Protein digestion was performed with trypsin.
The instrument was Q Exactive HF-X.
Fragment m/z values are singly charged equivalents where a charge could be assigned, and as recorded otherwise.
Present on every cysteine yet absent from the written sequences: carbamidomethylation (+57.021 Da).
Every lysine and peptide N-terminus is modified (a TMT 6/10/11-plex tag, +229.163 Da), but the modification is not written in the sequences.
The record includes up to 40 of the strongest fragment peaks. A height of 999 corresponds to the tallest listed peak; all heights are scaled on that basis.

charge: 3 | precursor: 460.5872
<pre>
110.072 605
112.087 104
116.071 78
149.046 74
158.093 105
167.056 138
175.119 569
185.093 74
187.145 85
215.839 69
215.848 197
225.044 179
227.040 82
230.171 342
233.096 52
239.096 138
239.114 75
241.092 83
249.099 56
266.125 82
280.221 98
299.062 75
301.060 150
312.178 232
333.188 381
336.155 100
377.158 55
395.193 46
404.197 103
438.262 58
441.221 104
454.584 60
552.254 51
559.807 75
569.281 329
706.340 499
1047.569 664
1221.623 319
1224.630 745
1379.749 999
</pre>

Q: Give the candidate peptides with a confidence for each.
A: KCQGDASR
Certainty: 95%

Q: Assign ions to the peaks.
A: 1379.749 [p] | 1047.569 [b5] | 175.119 [y1] | 333.188 [y3] | 230.171 [whole tag] | 158.093 [y1-NH3] | 112.087 [imm. R-NH3] | 559.807 [b6 2+] | 454.584 [p-H2O 3+] | 438.262 [b3 2+]

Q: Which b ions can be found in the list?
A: b3, b5 and b6.

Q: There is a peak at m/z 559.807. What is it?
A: The annotation at m/z 559.807 is b6 2+, which stands for the first 6 residues (KCQGDA), charge 2+.